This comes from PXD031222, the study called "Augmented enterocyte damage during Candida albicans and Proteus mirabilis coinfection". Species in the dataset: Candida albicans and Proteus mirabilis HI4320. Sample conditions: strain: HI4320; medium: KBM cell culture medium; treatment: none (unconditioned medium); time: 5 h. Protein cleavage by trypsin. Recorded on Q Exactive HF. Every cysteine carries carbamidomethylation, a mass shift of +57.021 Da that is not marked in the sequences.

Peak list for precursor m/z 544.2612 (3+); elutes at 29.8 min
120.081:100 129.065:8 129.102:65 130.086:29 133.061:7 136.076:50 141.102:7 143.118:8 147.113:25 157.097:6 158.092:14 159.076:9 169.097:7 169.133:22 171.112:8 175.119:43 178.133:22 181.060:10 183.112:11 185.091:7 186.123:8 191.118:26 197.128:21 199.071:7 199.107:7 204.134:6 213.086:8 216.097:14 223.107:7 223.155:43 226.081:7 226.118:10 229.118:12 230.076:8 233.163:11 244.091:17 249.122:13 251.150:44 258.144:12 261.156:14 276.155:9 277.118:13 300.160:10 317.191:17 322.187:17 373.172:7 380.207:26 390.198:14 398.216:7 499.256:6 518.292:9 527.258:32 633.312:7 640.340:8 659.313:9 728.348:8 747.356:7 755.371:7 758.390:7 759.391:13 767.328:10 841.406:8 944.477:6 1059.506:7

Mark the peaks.
147.11 = y1 | 276.16 = y2 | 390.20 = y3 | 518.29 = y4 | 633.31 = y5 | 747.36 = y6 | 251.15 = b2 | 398.22 = b3 | 527.26 = b4 | 640.34 = b5 | 755.37 = b6 | 129.10 = y1-18 | 130.09 = y1-17 | 258.14 = y2-18 | 373.17 = y3-17 | 380.21 = b3-18 | 223.16 = a2 | 120.08 = imm. F

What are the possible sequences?
HLFELDENDKNEK - 99%

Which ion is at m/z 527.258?
Ion b4 is the peak at m/z 527.258: the first 4 residues (HLFE), charge 1+.